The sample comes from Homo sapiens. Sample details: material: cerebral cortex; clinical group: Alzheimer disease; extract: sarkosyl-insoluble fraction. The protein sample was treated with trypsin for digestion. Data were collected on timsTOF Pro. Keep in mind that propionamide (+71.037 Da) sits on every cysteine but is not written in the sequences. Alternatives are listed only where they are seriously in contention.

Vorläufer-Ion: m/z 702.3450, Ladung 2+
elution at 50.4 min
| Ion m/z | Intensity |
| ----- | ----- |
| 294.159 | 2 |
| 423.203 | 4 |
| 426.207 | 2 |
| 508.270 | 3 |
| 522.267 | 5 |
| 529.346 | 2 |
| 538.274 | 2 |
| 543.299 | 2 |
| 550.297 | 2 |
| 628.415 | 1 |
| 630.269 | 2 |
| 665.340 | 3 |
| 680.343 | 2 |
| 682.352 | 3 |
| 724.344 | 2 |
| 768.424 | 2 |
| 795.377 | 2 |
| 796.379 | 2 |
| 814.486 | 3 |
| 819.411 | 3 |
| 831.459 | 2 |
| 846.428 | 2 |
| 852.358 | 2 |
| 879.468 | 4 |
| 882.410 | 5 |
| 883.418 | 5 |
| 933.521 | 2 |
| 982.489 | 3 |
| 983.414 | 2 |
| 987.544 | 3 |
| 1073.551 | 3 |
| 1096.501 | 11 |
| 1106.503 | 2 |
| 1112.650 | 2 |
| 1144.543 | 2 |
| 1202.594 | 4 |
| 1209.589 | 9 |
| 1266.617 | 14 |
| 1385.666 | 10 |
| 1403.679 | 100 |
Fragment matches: y4 at 550.297, y5 at 724.344, y6 at 795.377, y7 at 882.410, y9 at 1096.501, y10 at 1209.589, y11 at 1266.617, b4 at 423.203, b5 at 522.267, b7 at 680.343, b9 at 983.414, precursor at 1403.679, y7 isotope at 883.418
Interpretation: HGLDVSACEVFR
Conf.: confident, 99%
Calculated mass: 1402.6663 Da; Explained intensity: 70%; Observed mass: 1402.675 Da